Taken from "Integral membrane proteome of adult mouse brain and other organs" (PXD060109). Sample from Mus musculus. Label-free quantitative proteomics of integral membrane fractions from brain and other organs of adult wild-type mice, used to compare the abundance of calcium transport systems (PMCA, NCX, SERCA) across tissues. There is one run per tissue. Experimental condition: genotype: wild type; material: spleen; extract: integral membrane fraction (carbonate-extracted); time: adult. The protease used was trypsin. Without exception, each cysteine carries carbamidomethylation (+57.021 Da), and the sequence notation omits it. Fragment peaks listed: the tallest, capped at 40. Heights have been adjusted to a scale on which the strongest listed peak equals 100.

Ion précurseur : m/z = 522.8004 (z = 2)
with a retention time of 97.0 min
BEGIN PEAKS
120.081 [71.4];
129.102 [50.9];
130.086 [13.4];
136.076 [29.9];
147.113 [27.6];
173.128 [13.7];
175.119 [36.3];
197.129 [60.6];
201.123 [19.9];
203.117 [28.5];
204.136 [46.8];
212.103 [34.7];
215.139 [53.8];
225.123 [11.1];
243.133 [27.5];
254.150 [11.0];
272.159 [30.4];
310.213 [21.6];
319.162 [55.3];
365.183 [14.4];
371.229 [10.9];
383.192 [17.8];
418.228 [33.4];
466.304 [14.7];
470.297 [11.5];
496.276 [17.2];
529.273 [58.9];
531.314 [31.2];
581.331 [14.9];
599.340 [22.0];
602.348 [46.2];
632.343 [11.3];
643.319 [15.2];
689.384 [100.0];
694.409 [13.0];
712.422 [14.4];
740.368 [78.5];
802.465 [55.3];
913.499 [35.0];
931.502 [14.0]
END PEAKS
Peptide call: LEIKDDLAK
How sure: likely, 75%
Runners-up: LEIGAVEVSK - unlikely, 20%
Explained peaks, assuming the first: 689.384 -> y6; 802.465 -> y7; 215.139 -> a2; 129.102 -> y1-H2O; 913.499 -> y8-H2O; 147.113 -> y1; 243.133 -> b2; 599.340 -> b5; 201.123 -> y2-NH3; 581.331 -> b5-H2O; 466.304 -> b4-H2O; 931.502 -> y8; 130.086 -> y1-NH3; 225.123 -> b2-H2O
Looks chimeric with: ELKIDIIPNPQER [z=3] - 175.119 -> y1; 371.229 -> b3; 529.273 -> y4; 643.319 -> y5; 712.422 -> b6; 740.368 -> y6